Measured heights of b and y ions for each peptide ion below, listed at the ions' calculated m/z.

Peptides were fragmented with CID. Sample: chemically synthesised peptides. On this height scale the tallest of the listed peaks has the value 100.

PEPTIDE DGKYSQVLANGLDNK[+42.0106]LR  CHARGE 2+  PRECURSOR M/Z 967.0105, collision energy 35
288.203 | 1.00 <y2>
446.232 | 6.00 <b8++>
458.309 | 5.00 <y3>
464.214 | 12.00 <b4>
538.772 | 2.00 <b10++>
551.246 | 6.00 <b5>
572.352 | 56.98 <y4>
627.862 | 2.00 <y11++>
679.305 | 10.00 <b6>
687.378 | 22.00 <y5>
735.407 | 2.00 <y13++>
738.360 | 2.00 <b14++>
778.373 | 27.00 <b7>
800.462 | 10.00 <y6>
816.939 | 2.00 <y14++>
823.413 | 1.00 <b15++>
857.484 | 50.98 <y7>
880.986 | 12.00 <y15++>
891.457 | 32.01 <b8>
909.497 | 77.98 <y16++>
971.527 | 12.00 <y8>
1042.564 | 93.99 <y9>
1076.537 | 12.00 <b10>
1133.559 | 4.00 <b11>
1155.648 | 100.00 <y10>
1246.643 | 13.00 <b12>
1254.716 | 38.99 <y11>
1361.670 | 39.99 <b13>
1382.775 | 11.00 <y12>
1469.807 | 37.99 <y13>
1475.713 | 3.00 <b14>
1632.870 | 16.00 <y14>
1645.818 | 5.00 <b15>
1758.902 | 11.00 <b16>

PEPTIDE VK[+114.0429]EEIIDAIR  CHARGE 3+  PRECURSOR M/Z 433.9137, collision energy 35
175.119 | 1.00 <y1>
237.637 | 4.00 <y4++>
288.203 | 8.00 <y2>
294.179 | 48.00 <y5++>
342.214 | 2.00 <b2>
350.721 | 2.00 <y6++>
357.195 | 11.00 <b5++>
359.240 | 17.00 <y3>
413.737 | 62.01 <b6++>
471.256 | 18.99 <b3>
474.267 | 100.00 <y4>
479.764 | 1.00 <y8++>
506.769 | 6.00 <b8++>
587.351 | 24.00 <y5>
600.299 | 10.00 <b4>
600.833 | 3.00 <y9++>
713.383 | 60.01 <b5>
826.467 | 2.00 <b6>

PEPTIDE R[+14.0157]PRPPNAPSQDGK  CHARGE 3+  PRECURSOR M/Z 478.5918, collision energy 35
204.134 | 18.01 <y2>
316.156 | 1.00 <y6++>
319.161 | 3.00 <y3>
366.717 | 2.00 <b6++>
402.235 | 4.00 <b7++>
450.762 | 1.00 <b8++>
457.222 | 3.00 <y9++>
494.278 | 3.00 <b9++>
558.307 | 14.00 <b10++>
615.821 | 100.00 <b11++>
618.383 | 1.00 <b5>
631.305 | 4.00 <y6>
632.326 | 1.00 <y12++>
644.331 | 21.00 <b12++>
702.342 | 2.00 <y7>

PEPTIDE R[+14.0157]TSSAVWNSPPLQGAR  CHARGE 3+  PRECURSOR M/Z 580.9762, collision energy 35
175.119 | 1.00 <y1>
246.156 | 3.00 <y2>
303.178 | 9.00 <y3>
321.190 | 1.00 <y6++>
359.204 | 1.00 <b3>
369.716 | 100.00 <y7++>
401.714 | 9.00 <b7++>
413.233 | 16.00 <y8++>
431.236 | 5.00 <y4>
446.236 | 1.00 <b4>
458.735 | 17.00 <b8++>
470.254 | 10.00 <y9++>
502.251 | 83.98 <b9++>
517.273 | 8.00 <b5>
544.320 | 5.00 <y5>
550.778 | 8.00 <b10++>
563.294 | 31.01 <y10++>
599.304 | 3.00 <b11++>
612.828 | 3.00 <y11++>
616.341 | 37.01 <b6>
641.373 | 17.00 <y6>
648.346 | 2.00 <y12++>
655.846 | 4.00 <b12++>
691.862 | 5.00 <y13++>
719.875 | 18.99 <b13++>
735.378 | 2.00 <y14++>
738.426 | 87.01 <y7>
748.386 | 5.00 <b14++>
783.905 | 10.00 <b15++>
785.902 | 3.00 <y15++>
802.421 | 13.00 <b7>
825.458 | 15.00 <y8>
916.464 | 13.00 <b8>
939.501 | 7.00 <y9>
1003.496 | 18.01 <b9>

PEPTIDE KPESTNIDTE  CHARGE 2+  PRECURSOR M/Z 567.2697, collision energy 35
226.155 | 5.00 <b2>
249.108 | 38.99 <y2>
329.164 | 3.00 <b6++>
355.198 | 5.00 <b3>
364.135 | 23.00 <y3>
385.706 | 2.00 <b7++>
442.230 | 4.00 <b4>
443.219 | 9.00 <b8++>
477.219 | 7.00 <y4>
493.743 | 85.99 <b9++>
543.277 | 9.00 <b5>
591.262 | 3.00 <y5>
657.320 | 22.00 <b6>
692.310 | 2.00 <y6>
770.404 | 100.00 <b7>
779.342 | 4.00 <y7>
885.431 | 79.98 <b8>
908.384 | 3.00 <y8>
986.479 | 50.98 <b9>

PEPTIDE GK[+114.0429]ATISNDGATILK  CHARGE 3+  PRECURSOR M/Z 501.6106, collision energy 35
147.113 | 5.00 <y1>
187.144 | 2.00 <y3++>
236.629 | 2.00 <b4++>
237.668 | 1.00 <y4++>
260.197 | 16.00 <y2>
293.171 | 8.00 <b5++>
300.167 | 16.00 <b2>
301.697 | 3.00 <y6++>
336.687 | 13.00 <b6++>
359.211 | 8.00 <y7++>
371.204 | 13.00 <b3>
373.281 | 9.00 <y3>
393.709 | 11.00 <b7++>
416.232 | 46.00 <y8++>
451.222 | 89.01 <b8++>
459.748 | 66.02 <y9++>
472.251 | 17.00 <b4>
474.329 | 37.99 <y4>
479.733 | 13.00 <b9++>
515.252 | 14.00 <b10++>
516.290 | 6.00 <y10++>
545.366 | 18.99 <y5>
565.775 | 3.00 <b11++>
566.814 | 17.00 <y11++>
585.336 | 64.99 <b5>
602.387 | 100.00 <y6>
622.318 | 10.00 <b12++>
672.367 | 27.00 <b6>
678.859 | 23.00 <b13++>
717.414 | 36.01 <y7>
786.410 | 3.00 <b7>
831.457 | 14.00 <y8>
901.437 | 9.00 <b8>
918.489 | 6.00 <y9>